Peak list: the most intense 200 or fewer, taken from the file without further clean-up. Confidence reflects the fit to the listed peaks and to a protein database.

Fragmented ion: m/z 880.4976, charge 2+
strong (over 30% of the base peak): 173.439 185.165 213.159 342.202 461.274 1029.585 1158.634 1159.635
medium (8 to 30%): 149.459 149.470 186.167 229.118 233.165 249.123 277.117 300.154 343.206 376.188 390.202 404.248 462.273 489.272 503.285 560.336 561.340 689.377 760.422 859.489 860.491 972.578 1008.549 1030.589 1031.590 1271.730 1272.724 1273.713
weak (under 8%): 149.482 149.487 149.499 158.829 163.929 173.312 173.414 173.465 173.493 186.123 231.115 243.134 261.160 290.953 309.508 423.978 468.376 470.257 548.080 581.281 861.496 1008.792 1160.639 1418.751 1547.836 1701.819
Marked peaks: 404.248 y3 +KEK, 461.274 y4 +G, 560.336 y5 +V, 689.377 y6 +E, 760.422 y7 +A, 859.489 y8 +V, 972.578 y9 +I, 1029.585 y10 +G, 1158.634 y11 +E, 1271.730 y12 +I, 1547.836 y14 +EF, 213.159 b2 +IV, 342.202 b3 +E, 489.272 b4 +F, 185.165 a2, 186.123 internal GK, 229.118 internal VE, 233.165 internal FI-28, 243.134 internal IE, 249.123 internal EF-28, 261.160 internal FI, 277.117 internal EF, 300.154 internal IEG, 376.188 internal VEF, 390.202 internal EFI, 186.167 a2 iso1, 343.206 b3 iso1, 462.273 y4 iso1, 561.340 y5 iso1, 860.491 y8 iso1, 861.496 y8 iso2, 1030.589 y10 iso1, 1031.590 y10 iso2, 1159.635 y11 iso1, 1160.639 y11 iso2, 1272.724 y12 iso1
Top candidate: IVEFIEGIVAEVGKEK
Chance of being right: 0.99
PTMs: none
Formula: C81H134N18O25
Calculated mass: 1758.9768 Da
Precursor error: +2.2 ppm
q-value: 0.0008
From protein: Polyribonucleotide nucleotidyltransferase (pnp, Q18BI4)
Residues: 215-230
Protein's organism: Clostridioides difficile
Precursor neutral mass: 1758.981 Da
Residues whose order the peaks leave open: I1-V2, K14-K16

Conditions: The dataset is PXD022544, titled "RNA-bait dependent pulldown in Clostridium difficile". The specimen is from Clostridioides difficile 630. Sample conditions: strain: 630; material: cell lysate; extract: RNA-bait pull-down eluate (streptavidin beads). Enzyme used for proteolysis: trypsin. Acquisition details: instrument Orbitrap Fusion, fragmentation HCD.